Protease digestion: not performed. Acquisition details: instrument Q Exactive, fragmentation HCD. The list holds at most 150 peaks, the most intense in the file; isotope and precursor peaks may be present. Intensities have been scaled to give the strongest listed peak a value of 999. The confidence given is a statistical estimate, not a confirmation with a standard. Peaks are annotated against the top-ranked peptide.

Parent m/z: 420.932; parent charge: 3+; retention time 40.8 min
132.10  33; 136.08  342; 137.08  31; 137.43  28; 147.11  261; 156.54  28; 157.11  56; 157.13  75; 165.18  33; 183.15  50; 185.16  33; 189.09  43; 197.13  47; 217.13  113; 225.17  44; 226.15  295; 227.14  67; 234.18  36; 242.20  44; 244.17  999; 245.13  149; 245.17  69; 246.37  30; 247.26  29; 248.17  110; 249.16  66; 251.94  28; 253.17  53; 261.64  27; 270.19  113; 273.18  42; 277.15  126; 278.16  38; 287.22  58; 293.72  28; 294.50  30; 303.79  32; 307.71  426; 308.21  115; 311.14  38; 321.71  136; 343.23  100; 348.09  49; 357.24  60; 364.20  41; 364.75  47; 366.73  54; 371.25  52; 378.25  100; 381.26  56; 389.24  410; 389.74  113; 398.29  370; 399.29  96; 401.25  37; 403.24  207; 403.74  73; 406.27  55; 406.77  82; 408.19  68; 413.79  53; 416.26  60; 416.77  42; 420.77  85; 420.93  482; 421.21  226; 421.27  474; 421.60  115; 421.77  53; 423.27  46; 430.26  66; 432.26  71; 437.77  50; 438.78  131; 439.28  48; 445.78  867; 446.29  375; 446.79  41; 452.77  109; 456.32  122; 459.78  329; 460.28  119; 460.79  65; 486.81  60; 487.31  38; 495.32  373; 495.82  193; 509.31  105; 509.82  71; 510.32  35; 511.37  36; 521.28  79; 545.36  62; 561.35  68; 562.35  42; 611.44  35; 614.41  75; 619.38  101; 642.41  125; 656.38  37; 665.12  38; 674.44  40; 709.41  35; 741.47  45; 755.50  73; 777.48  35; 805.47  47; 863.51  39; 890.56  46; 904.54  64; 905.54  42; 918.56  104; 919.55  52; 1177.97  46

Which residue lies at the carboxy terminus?
Lysine, symbol K.

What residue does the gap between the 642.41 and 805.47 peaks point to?
Difference 163.06, in line with tyrosine (Y) (residue mass 163.06).

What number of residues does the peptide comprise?
The peptide has 10 residues.

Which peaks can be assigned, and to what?
  147.11 y_1+
  244.17 y_2+
  343.23 y_3+
  456.32 y_4+
  619.38 y_5+
  863.51 y_7+
  432.26 y_7++
  270.19 b_2+
  398.29 b_3+
  248.17 b_4++
  642.41 b_5+
  321.71 b_5++
  805.47 b_6+
  403.24 b_6++
  918.56 b_7+
  459.78 b_7++
  509.31 b_8++
  226.15 y_2-H2O+
  227.14 y_2-NH3+
  253.17 b_2-NH3+
  381.26 b_3-NH3+
  242.20 a_2+
  614.41 a_5+
  777.48 a_6+
  890.56 a_7+
  420.93 parent+++
  197.13 int(VP)
  217.13 int(PF-CO)
  245.13 int(PF)
  249.16 int(YL-CO)
  277.15 int(YL)
  311.14 int(FY)
  408.19 int(PFY)
  521.28 int(PFYL)
  136.08 immonium Y
  137.08 immonium Y isotope
  245.17 y_2+ isotope
  278.16 int(YL) isotope
  399.29 b_3+ isotope
  403.74 b_6++ isotope
  421.27 parent+++ isotope
  421.60 parent+++ 2nd isotope
  460.28 b_7++ isotope
  460.79 b_7++ 2nd isotope
  509.82 b_8++ isotope
  510.32 b_8++ 2nd isotope
  919.55 b_7+ isotope

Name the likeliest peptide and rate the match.
1) RLKPFYLVPK 0.99

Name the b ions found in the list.
b2, b3, b4, b5, b6, b7 and b8.

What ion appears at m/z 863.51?
The ion observed at m/z 863.51 is y_7+. It represents the last 7 residues (PFYLVPK), charge 1+.

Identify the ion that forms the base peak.
m/z: 244.17 | Ion: y_2+ | Description: the last 2 residues (PK), charge 1+

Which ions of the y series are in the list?
y1, y2, y3, y4, y5 and y7.